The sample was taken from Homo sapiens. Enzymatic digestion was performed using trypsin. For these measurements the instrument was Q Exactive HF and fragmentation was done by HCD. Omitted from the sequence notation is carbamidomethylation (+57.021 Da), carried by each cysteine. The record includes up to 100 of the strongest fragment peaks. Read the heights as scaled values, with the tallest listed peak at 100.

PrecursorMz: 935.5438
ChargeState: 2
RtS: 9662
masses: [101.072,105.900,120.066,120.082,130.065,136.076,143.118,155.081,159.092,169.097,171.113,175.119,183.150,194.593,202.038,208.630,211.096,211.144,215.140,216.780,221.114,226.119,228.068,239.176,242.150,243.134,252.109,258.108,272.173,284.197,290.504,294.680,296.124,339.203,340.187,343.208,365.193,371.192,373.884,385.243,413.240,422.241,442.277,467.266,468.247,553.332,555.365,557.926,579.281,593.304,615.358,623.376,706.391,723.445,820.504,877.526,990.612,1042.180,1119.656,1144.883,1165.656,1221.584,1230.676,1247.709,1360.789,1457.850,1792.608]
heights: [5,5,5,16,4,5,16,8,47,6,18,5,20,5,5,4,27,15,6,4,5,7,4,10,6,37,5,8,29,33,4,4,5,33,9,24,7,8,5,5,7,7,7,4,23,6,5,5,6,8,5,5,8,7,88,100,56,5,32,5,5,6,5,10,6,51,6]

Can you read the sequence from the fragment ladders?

The 2+ precursor ion, m/z 935.5438, has neutral mass 1869.073 Da.

From the C-terminus, the y series, with water plus one proton (19.018) as its origin:
y1 175.119: +156.101 = R
y2 272.173: +97.054 = P
y3 343.208: +71.035 = A
y4 442.277: +99.069 = V
y5 555.365: +113.088 = L/I
y7 723.445: +168.080 = a gap that may be A + P (this step gives no order)
y8 820.504: +97.059 = P
y9 877.526: +57.022 = G
y10 990.612: +113.086 = L/I
y11 1119.656: +129.044 = E
y12 1247.709: +128.053 = Q
y13 1360.789: +113.080 = L/I
y14 1457.850: +97.061 = P
End of the y ladder to MH+: 412.23 = an unassigned stretch

b series read N-terminus first; origin at a proton (1.007):
b2 171.113: +170.106 = a gap that may be A + V, or G + L/I (this step gives no order)
b3 284.197: +113.084 = L/I
b4 413.240: +129.043 = E
b6 623.376: +210.136 = a gap that may be L/I + P (this step gives no order)

Together the steps give [gap 170.106]LEPLQELGP[gap 168.080]LVAPR, with each open stretch written as its mass. I and L are not distinguished.

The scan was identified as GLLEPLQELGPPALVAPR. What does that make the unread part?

The gap of 170.106 is GL, calculated 170.106.
The gap of 168.080 is PA, calculated 168.090.
Calculated mass 1869.072 Da; observed 1869.073 Da.

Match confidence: very strong
Annotation: 101.072 (imm(Q)) | 143.118 (a2+) | 155.081 (int GP) | 169.097 (int PA) | 171.113 (b2+) | 175.119 (y1+) | 183.150 (int PL-CO) | 211.144 (int PL) | 215.140 (int LE-CO) | 242.150 (int LQ) | 243.134 (int LE) | 258.108 (int QE) | 272.173 (y2+) | 284.197 (b3+) | 339.203 (int PLQ) | 340.187 (int LEP) | 343.208 (y3+) | 371.192 (int LQE) | 385.243 (a4+) | 413.240 (b4+) | 442.277 (y4+) | 468.247 (int EPLQ) | 555.365 (y5+) | 615.358 (y12-H2O++) | 623.376 (b6+) | 723.445 (y7+) | 820.504 (y8+) | 877.526 (y9+) | 990.612 (y10+) | 1119.656 (y11+) | 1230.676 (y12-NH3+) | 1247.709 (y12+) | 1360.789 (y13+) | 1457.850 (y14+)